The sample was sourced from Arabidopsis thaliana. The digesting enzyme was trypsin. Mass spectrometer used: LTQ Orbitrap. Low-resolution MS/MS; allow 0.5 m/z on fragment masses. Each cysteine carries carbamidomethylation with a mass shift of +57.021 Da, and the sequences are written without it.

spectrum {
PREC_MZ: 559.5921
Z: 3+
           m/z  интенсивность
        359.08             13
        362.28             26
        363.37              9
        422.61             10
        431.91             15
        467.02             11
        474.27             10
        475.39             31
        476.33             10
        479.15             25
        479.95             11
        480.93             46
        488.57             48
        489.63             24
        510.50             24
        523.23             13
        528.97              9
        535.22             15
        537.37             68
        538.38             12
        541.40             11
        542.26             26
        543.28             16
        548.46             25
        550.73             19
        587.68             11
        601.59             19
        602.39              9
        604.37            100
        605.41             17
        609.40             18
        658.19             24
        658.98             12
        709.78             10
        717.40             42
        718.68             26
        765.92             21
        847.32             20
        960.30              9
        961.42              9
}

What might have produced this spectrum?
CKS[Phospho]FDELLELSQK
Confidence: very high

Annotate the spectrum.
y3 362.28
y3 13C 363.37
b7-H3PO4 2+ 431.91
y4 475.39
y4 13C 476.33
b8-H3PO4 2+ 488.57
b8 2+ 537.37
y5 604.37
y5 13C 605.41
b10-H3PO4 2+ 609.40
y6 717.40
b12 2+ 765.92
b6 847.32

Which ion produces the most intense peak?
m/z 604.37 corresponds to y5, i.e. the last 5 residues (ELSQK), charge 1+.